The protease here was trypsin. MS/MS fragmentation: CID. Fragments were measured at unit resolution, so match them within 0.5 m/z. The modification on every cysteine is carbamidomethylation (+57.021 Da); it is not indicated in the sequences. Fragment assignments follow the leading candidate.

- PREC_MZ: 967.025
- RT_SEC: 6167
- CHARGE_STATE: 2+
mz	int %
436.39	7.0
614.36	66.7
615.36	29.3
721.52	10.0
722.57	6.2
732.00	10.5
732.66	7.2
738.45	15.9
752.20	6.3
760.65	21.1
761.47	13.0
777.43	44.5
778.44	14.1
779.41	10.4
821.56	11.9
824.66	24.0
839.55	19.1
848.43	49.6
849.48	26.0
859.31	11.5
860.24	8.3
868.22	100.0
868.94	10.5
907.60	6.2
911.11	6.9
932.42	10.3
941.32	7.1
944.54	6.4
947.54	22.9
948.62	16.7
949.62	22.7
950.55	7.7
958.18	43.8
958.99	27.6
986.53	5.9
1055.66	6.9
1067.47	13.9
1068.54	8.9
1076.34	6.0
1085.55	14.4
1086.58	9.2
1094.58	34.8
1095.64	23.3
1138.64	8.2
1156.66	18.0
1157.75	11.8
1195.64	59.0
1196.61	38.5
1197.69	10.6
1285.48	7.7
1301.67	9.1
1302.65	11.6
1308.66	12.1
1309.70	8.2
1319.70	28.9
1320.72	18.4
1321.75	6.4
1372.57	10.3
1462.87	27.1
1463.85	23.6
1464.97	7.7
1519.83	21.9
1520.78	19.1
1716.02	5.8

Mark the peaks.
614.36 [y6]; 777.43 [y7 +Y]; 848.43 [y8 +A]; 947.54 [y9 +V]; 1094.58 [y10 +F]; 1195.64 [y11 +T]; 1308.66 [y12 +L]; 1462.87 [y14 +PG]; 732.00 [y14++]; 1519.83 [y15 +G]; 760.65 [y15++]; 824.66 [y16++ +Q]; 868.22 [y17++ +S]; 738.45 [b8]; 839.55 [b9 +T]; 986.53 [b10 +F]; 1085.55 [b11 +V]; 1156.66 [b12 +A]; 1319.70 [b13 +Y]; 1716.02 [b17]; 721.52 [b8-NH3]; 821.56 [b9-H2O]; 1138.64 [b12-H2O]; 1301.67 [b13-H2O]; 1302.65 [b13-NH3]; 958.18 [precursor-H2O++]; 615.36 [y6 isotope]; 778.44 [y7 isotope]; 849.48 [y8 isotope]; 948.62 [y9 isotope]; 1086.58 [b11 isotope]; 1095.64 [y10 isotope]; 1157.75 [b12 isotope]; 1196.61 [y11 isotope]; 1309.70 [y12 isotope]; 1320.72 [b13 isotope]; 1463.85 [y14 isotope]; 1520.78 [y15 isotope]

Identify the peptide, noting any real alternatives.
VVSQGPGLTFVAYPEAVAK [firm, 99%]

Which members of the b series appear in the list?
b8, b9, b10, b11, b12, b13 and b17.